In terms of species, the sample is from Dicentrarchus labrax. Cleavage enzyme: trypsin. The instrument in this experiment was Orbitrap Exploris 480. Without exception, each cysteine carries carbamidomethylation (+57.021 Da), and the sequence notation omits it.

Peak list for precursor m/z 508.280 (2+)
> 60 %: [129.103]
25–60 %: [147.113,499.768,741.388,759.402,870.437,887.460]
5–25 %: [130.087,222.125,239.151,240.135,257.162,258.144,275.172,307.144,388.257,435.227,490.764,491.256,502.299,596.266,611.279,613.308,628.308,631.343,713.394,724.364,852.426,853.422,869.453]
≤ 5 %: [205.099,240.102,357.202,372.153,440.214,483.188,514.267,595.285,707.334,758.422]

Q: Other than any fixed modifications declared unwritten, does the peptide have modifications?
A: No, none.

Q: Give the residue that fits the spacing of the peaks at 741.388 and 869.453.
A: gap=128.065; residue=glutamine (Q); residue mass=128.059

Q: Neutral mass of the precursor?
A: Multiplying (m/z − 1.00728) by 2 gives a neutral mass of 1014.545 Da.

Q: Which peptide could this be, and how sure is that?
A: KQQENIQK - confident

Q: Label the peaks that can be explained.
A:
- y1-H2O, 129.103
- y1-NH3, 130.087
- y1, 147.113
- b2-H2O, 239.151
- b2-NH3, 240.135
- b2, 257.162
- y2-NH3, 258.144
- y2, 275.172
- internal QEN, 372.153
- y3, 388.257
- b7²⁺, 435.227
- precursor-NH3²⁺, 499.768
- y4, 502.299
- b4, 514.267
- b5-NH3, 611.279
- b5, 628.308
- y5, 631.343
- a6, 713.394
- b6-NH3, 724.364
- b6, 741.388
- y6, 759.402
- b7-NH3, 852.426
- b7-NH3 isotope, 853.422
- b7, 869.453
- y7-NH3, 870.437
- y7, 887.460

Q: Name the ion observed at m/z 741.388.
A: The ion observed at m/z 741.388 is b6. It represents the first 6 residues (KQQENI), charge 1+.

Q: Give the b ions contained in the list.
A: b2, b4, b5, b6 and b7.